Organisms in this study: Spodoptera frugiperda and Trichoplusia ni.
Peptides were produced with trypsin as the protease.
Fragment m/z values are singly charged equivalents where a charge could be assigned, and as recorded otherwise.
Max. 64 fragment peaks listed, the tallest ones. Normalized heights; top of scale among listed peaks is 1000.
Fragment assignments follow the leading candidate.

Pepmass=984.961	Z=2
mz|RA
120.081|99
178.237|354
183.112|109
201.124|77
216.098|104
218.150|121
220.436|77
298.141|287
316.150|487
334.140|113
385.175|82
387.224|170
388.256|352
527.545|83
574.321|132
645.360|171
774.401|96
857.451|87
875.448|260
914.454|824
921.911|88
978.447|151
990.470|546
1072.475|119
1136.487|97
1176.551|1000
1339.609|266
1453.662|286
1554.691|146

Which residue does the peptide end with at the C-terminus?
Lysine, i.e. K.

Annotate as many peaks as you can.
- 183.112: b2-H2O+
- 201.124: b2+
- 216.098: int(TN)
- 218.150: y2+
- 298.141: b3-H2O+
- 316.150: b3+
- 388.256: y4+
- 574.321: y6+
- 645.360: y7+
- 774.401: y8+
- 875.448: y9+
- 990.470: y10+
- 1176.551: y11+
- 1339.609: y12+
- 1453.662: y13+

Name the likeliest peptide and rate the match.
1. LSDVTNYWDTEAAN(+0.98)GIAK - confident, 98%

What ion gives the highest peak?
At m/z 1176.551: y11+, corresponding to the last 11 residues (WDTEAANGIAK), charge 1+.

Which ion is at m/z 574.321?
Peak m/z 574.321 -> y6+: the last 6 residues (ANGIAK), charge 1+.

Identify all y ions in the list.
y2, y4, y6, y7, y8, y9, y10, y11, y12 and y13.